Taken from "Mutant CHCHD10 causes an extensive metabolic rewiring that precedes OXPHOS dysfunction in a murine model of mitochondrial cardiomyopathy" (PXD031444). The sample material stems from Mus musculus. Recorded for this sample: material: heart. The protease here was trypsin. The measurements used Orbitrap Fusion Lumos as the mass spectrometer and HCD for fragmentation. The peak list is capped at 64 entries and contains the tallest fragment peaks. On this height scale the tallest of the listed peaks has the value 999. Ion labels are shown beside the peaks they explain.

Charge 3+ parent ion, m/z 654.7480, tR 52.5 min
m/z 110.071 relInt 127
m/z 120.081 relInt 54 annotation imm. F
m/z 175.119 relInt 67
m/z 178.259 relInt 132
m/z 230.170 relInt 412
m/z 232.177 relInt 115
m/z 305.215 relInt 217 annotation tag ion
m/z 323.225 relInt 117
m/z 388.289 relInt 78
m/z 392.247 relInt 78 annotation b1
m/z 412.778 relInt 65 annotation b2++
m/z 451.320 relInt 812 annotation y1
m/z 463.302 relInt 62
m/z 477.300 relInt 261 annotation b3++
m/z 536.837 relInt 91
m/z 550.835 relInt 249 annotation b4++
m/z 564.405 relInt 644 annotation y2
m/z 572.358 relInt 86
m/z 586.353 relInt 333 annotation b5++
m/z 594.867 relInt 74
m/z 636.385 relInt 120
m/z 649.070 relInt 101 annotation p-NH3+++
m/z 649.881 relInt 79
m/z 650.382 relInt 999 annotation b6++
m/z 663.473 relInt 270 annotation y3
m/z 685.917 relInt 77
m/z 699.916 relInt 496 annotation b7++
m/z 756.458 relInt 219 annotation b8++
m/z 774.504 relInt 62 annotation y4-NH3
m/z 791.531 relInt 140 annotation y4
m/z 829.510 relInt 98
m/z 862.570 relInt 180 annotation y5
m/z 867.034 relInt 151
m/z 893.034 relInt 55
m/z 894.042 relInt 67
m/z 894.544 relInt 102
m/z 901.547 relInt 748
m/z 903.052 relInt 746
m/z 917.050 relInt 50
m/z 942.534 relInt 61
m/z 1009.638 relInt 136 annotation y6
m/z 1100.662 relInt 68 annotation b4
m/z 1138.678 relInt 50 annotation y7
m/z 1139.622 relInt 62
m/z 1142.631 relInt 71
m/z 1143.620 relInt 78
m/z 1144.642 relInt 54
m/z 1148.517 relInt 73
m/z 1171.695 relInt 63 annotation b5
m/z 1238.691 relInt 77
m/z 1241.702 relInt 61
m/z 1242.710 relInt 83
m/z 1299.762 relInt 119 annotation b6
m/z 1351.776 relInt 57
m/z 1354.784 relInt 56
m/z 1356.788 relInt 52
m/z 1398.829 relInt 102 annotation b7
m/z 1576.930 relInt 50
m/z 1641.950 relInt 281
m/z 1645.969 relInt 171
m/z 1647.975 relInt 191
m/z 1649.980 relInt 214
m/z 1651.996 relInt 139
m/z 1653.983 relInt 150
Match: (tmtpro)-SK(tmtpro)EFAQVIK(tmtpro)
Confidence: confident
Not ruled out: none
Mods: a TMTpro tag on the N-terminus, a TMTpro tag on K2 and a TMTpro tag on K9 | Molecular formula: C72[13C]21H155N15[15N]6O23 | Precursor mass error: +4.6 ppm | Bond coverage: 8 of 8 | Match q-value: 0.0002 | Protein's organism: Mus musculus | Measured neutral mass: 1961.222 Da